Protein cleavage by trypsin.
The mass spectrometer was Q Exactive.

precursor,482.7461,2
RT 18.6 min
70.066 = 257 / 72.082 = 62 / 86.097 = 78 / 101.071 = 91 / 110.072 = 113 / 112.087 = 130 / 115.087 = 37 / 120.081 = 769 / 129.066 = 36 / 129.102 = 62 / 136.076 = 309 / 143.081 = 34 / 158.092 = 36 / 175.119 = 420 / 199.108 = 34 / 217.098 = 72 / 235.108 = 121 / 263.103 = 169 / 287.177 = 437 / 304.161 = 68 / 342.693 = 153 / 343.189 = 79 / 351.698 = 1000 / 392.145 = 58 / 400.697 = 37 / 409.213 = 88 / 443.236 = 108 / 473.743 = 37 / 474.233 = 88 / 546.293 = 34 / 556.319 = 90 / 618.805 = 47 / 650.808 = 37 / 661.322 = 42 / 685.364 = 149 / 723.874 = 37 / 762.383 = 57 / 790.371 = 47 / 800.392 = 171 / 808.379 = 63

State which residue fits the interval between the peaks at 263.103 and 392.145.
gap=129.042; residue=glutamate (E); residue mass=129.043

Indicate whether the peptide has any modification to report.
No, there is none to report.

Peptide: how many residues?
Residue count: 7.

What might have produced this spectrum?
FDELRER
ID confidence: 99%

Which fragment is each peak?
175.119 y1 | 304.161 y2 | 287.177 y4^2 | 351.698 y5^2 | 409.213 y6^2 | 263.103 b2 | 392.145 b3 | 790.371 b6 | 158.092 y1-NH3 | 443.236 y3-NH3 | 556.319 y4-NH3 | 685.364 y5-NH3 | 342.693 y5-H2O^2 | 343.189 y5-NH3^2 | 800.392 y6-NH3 | 400.697 y6-NH3^2 | 235.108 a2 | 762.383 a6 | 473.743 parent-H2O^2 | 474.233 parent-NH3^2 | 86.097 immonium L/I | 112.087 immonium R-NH3 | 120.081 immonium F

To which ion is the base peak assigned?
The peak at m/z 351.698 belongs to y5^2, i.e. the last 5 residues (ELRER), charge 2+.